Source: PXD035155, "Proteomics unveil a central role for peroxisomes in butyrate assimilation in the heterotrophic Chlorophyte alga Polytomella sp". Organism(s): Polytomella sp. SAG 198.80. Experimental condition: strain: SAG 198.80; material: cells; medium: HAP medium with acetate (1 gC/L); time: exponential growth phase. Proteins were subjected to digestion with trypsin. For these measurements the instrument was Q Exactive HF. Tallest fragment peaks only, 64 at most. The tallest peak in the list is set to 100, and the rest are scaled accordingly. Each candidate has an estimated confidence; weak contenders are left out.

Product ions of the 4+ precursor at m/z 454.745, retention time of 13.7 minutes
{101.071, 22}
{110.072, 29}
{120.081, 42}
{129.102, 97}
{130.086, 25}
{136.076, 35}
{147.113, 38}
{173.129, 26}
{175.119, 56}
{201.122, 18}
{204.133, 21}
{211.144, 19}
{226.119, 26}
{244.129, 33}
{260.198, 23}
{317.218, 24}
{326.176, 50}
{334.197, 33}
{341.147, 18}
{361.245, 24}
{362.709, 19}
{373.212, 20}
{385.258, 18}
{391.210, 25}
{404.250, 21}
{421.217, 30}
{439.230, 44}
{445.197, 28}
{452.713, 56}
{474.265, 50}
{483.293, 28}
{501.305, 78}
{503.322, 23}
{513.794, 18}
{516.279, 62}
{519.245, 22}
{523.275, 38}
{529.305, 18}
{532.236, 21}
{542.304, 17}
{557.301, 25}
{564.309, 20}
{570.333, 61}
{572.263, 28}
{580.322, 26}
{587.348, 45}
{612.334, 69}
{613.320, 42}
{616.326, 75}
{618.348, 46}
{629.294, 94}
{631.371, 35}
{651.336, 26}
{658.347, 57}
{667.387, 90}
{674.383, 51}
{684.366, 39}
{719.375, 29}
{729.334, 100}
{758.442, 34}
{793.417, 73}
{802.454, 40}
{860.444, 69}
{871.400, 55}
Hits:
1) HSTLTQVQYKEPSLGK (confidence 0.90)
Theoretical neutral mass: 1814.9527 Da; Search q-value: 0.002; Source protein: Uncharacterized protein (PPAR00522_LOCUS17385, A0A7S0VIV4); Position in protein: 43-58; Measured neutral mass: 1814.951 Da
Peak labels: {"147.113": "y1", "204.133": "y2", "317.218": "y3", "404.250": "y4", "501.305": "y5", "758.442": "y7", "439.230": "b4", "129.102": "y1-18", "130.086": "y1-17", "483.293": "y5-18", "612.334": "y6-18", "613.320": "y6-17", "516.279": "y9-18(2+)", "421.217": "b4-18", "101.071": "imm Q", "110.072": "imm H", "136.076": "imm Y"}